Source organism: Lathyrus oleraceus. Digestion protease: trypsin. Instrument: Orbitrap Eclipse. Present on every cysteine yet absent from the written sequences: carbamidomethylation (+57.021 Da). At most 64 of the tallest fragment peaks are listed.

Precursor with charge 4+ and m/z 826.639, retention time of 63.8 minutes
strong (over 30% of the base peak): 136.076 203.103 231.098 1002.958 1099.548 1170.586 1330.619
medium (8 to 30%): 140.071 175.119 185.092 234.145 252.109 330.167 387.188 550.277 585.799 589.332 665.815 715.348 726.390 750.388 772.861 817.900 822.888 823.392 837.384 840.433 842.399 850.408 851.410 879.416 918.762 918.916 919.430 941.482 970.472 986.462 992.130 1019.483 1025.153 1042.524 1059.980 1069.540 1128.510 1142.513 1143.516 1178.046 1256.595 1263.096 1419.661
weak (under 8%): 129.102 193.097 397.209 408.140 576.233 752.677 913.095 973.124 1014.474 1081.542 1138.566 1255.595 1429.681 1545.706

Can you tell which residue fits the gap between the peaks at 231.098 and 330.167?
The step is 99.069; valine (V) has residue mass 99.068 and matches it.

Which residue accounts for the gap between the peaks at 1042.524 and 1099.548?
The gap equals 57.024 and corresponds to glycine (G), which has a residue mass of 57.021.

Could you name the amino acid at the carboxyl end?
R (arginine).

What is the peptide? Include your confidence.
TEVGYTQGLVHNPAYEDVCAGTTNHSEVVR
Conf.: 0.99

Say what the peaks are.
b2 231.098
a2 203.103
y18++ 1002.958
y10 1099.548
y12 1330.619
y11 1170.586
immonium Y 136.076
y27+++ 992.130
y20++ 1128.510
y28+++ 1025.153
y12++ 665.815
y19++ 1059.980
y8 941.482
y5 589.332
y7 840.433
y13++ 715.348
y16++ 918.916
y10++ 550.277
y25+++ 918.762
y9 1042.524
y11++ 585.799
y6 726.390
y15++ 837.384
y14++ 772.861
y22+++ 823.392
y1 175.119
HN internal 252.109
y21++ 1178.046
b3 330.167
y23+++ 842.399
b4 387.188
y23++ 1263.096
YED internal 408.140
y26+++ 973.124
y20+++ 752.677
PAYED internal 576.233
y10-H2O 1081.542
y13 1429.681

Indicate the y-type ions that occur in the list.
y1, y5, y6, y7, y8, y9, y10, y11, y12, y13, y14, y15, y16, y18, y19, y20, y21, y22, y23, y25, y26, y27 and y28.